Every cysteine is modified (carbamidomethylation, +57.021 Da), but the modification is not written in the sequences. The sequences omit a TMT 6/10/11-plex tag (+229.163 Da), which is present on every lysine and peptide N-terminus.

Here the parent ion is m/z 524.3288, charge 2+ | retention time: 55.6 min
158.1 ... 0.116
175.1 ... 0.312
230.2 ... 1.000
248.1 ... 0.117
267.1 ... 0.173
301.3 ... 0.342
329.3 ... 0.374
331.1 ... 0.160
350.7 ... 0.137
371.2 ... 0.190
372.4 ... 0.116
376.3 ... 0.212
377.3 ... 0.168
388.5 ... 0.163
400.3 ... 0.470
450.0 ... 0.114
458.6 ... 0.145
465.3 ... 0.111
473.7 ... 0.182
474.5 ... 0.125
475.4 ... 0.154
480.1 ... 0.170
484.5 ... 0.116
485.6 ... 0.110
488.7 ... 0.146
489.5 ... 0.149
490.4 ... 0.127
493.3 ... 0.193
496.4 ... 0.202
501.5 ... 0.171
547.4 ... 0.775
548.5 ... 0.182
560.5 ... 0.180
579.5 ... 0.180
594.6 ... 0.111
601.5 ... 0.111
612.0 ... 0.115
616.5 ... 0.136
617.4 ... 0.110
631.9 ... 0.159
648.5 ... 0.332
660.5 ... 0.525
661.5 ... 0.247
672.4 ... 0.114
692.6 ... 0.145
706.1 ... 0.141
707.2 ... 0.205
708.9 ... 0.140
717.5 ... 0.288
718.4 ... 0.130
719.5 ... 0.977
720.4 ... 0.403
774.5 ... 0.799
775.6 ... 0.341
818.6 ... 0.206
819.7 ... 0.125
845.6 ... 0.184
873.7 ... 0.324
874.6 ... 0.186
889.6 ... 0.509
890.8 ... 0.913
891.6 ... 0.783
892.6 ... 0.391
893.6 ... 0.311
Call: VAFIGGVR - very high
Mods: only the fixed ones | Calculated monoisotopic mass: 1046.6440 Da | Intensity explained: 43% | Bond coverage: 7 of 7 | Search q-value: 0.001 | Residues whose order the peaks leave open: none
Peak annotations:
- y1, 175.1
- a1, 301.3
- b1, 329.3
- y4-NH3, 371.2
- b2, 400.3
- y5, 501.5
- b3, 547.4
- b3 isotope, 548.5
- y6, 648.5
- b4, 660.5
- b4 isotope, 661.5
- b5, 717.5
- b5 isotope, 718.4
- y7, 719.5
- y7 isotope, 720.4
- b6, 774.5
- b6 isotope, 775.6
- b7, 873.7
- b7 isotope, 874.6

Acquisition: Sample origin: Pelagomonas calceolata. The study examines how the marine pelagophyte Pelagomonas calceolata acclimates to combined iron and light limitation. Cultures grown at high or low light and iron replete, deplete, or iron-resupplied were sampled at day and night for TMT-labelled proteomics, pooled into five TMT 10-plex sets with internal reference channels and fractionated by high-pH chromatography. Sample details: strain: CCMP1756; material: cells; medium: Aquil synthetic seawater; mixed conditions: iron replete, deplete and resupply at high and low light, day and night, plus pooled reference; fraction: 10. Digestion was done with trypsin. Tandem mass spectra were obtained on LTQ Orbitrap Velos by means of CID fragmentation. Fragments were measured at unit resolution, so match them within 0.5 m/z.